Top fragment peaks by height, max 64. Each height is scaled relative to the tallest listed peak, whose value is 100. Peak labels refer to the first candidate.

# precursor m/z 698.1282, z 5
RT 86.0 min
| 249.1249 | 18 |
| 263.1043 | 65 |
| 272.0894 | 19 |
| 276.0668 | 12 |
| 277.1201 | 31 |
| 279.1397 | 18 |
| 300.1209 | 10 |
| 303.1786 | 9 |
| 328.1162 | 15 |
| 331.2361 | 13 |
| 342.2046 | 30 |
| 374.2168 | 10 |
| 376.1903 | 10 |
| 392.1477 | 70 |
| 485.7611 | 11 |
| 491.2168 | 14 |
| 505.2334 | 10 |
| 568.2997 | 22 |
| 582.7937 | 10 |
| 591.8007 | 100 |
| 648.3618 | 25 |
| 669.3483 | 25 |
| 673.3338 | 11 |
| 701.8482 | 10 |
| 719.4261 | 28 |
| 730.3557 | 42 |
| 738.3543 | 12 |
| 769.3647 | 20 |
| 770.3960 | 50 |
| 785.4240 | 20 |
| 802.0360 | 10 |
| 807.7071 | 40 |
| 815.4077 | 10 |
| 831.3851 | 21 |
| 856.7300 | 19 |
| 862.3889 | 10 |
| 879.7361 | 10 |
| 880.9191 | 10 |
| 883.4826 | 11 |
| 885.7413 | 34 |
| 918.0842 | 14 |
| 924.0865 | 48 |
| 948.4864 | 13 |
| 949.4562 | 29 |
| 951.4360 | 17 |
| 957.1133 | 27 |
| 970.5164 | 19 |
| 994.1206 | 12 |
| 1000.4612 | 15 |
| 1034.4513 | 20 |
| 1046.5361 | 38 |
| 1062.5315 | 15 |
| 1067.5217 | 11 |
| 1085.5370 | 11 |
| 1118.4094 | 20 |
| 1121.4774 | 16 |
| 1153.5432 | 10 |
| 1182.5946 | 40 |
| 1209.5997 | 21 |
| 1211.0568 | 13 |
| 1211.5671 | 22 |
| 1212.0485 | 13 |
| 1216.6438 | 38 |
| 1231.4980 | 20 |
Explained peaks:
331.2361 → y3
342.2046 → b3
376.1903 → internal IDF
392.1477 → internal DFE
491.2168 → internal DFEV
505.2334 → internal IDFE
648.3618 → y6
738.3543 → y12^2
769.3647 → y20^3
785.4240 → y7
807.7071 → y21^3
831.3851 → y14^2
856.7300 → y22^3
880.9191 → y15^2
885.7413 → y23^3
924.0865 → y24^3
948.4864 → y8
949.4562 → y16^2
957.1133 → y25^3
1062.5315 → y9
1067.5217 → y18^2
1153.5432 → y20^2
1209.5997 → y10
1211.0568 → y21^2
1211.5671 → y21^2 isotope
First choice: IIDFEVDSFN(deam)GDHVHVGEHEFNYHSTEALK
P(correct): 0.95
Modified residues: deamidation on N10
Molecular formula: C156H220N40O52
Calculated monoisotopic mass: 3485.5800 Da
Explained intensity: 39%
Bond coverage: 18 of 29

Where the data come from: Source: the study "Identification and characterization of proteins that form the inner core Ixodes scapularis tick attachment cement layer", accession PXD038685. Species listed for the study: Ixodes scapularis and Oryctolagus cuniculus. Recorded for this sample: extract: urea protein extract, trypsin digest. Proteins were proteolysed with trypsin. Spectrometer: Q Exactive HF.